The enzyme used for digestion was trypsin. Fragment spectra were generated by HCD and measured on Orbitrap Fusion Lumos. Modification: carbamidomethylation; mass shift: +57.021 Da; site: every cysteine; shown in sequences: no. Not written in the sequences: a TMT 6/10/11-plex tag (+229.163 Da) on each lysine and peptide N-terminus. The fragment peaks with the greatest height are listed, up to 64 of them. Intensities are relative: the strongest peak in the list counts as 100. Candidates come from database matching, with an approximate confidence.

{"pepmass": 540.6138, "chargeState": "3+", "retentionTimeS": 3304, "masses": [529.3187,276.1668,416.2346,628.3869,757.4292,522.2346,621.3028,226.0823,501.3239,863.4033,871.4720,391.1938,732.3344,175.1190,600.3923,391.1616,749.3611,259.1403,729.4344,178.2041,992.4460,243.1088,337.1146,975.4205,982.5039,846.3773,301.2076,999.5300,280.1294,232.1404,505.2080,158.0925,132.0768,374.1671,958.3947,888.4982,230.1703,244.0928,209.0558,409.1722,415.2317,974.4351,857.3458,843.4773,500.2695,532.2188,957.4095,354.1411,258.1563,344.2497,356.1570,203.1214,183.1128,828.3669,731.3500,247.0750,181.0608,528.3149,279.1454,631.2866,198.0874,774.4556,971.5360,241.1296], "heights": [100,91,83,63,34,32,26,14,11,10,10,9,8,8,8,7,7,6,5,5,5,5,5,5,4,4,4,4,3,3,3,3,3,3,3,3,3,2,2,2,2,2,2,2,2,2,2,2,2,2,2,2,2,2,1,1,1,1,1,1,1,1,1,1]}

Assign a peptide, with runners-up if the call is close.
ADIVENQVMDTR (confidence 99%)

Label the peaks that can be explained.
- 175.1190: y1
- 276.1668: y2
- 391.1938: y3
- 522.2346: y4
- 621.3028: y5
- 749.3611: y6
- 863.4033: y7
- 992.4460: y8
- 301.2076: b1
- 416.2346: b2
- 529.3187: b3
- 628.3869: b4
- 757.4292: b5
- 871.4720: b6
- 999.5300: b7
- 158.0925: y1-NH3
- 258.1563: y2-H2O
- 259.1403: y2-NH3
- 374.1671: y3-NH3
- 505.2080: y4-NH3
- 731.3500: y6-H2O
- 732.3344: y6-NH3
- 846.3773: y7-NH3
- 974.4351: y8-H2O
- 975.4205: y8-NH3
- 982.5039: b7-NH3
- 501.3239: a3
- 600.3923: a4
- 729.4344: a5
- 843.4773: a6
- 971.5360: a7
- 226.0823: internal EN-H2O
- 243.1088: internal NQ
- 244.0928: internal EN
- 247.0750: internal MD
- 230.1703: cleaved tag

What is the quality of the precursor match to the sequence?
Expected m/z 540.6135; deviation +0.5 ppm.

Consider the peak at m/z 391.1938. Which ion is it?
The ion at m/z 391.1938 is y3, corresponding to the last 3 residues (DTR), charge 1+.

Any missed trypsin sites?
Missed cleavages: none.

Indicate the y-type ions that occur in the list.
y1, y2, y3, y4, y5, y6, y7 and y8.